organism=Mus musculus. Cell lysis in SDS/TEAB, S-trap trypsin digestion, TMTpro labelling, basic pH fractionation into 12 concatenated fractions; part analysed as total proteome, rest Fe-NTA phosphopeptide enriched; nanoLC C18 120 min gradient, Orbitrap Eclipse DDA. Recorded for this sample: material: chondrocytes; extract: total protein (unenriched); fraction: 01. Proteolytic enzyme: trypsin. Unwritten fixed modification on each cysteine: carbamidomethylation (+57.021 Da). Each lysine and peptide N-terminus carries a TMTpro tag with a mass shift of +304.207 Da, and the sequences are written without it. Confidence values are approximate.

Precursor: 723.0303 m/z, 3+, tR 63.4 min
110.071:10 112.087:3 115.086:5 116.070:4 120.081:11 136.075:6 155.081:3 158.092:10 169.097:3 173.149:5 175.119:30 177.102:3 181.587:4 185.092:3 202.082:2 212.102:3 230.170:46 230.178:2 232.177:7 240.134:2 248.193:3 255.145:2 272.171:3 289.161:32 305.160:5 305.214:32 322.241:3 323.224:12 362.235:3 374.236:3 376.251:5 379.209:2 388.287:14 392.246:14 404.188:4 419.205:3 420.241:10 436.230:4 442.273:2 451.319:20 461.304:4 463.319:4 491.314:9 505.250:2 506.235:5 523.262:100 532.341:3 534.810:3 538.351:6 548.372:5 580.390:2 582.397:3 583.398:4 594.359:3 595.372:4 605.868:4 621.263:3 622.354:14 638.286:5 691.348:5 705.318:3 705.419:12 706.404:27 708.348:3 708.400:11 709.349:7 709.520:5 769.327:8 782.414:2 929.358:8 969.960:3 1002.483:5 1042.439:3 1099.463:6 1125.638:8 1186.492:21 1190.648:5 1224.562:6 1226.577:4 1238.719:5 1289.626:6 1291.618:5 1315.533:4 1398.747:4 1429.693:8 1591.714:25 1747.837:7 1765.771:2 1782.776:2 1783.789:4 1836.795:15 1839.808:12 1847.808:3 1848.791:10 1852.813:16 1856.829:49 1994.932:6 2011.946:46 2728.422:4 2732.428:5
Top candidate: DKESGICMDSGGFR
Probability: 0.99
Molecular formula: C78[13C]14H149N21[15N]4O30S2
Error: -0.2 ppm
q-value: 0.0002
From protein: Secernin-2 (Scrn2, Q8VCA8)
Species: Mus musculus
Peak labels: Imm-R-NH3 (112.087), Imm-F (120.081), y1-NH3 (158.092), y1 (175.119), int. SGG (202.082), y2-NH3 (305.160), whole tag (305.214), y3 (379.209), a1 (392.246), y4-NH3 (419.205), b1 (420.241), y4 (436.230), y5-H2O (505.250), y5-NH3 (506.235), y5 (523.262), b4^2 (534.810), y6-NH3 (621.263), y6 (638.286), int. KESG (706.404), y7 (769.327), y8 (929.358), y9 (1042.439), y10 (1099.463), b5 (1125.638), y11 (1186.492), b6 (1238.719), y12 (1315.533), b7 (1398.747), y13 (1747.837)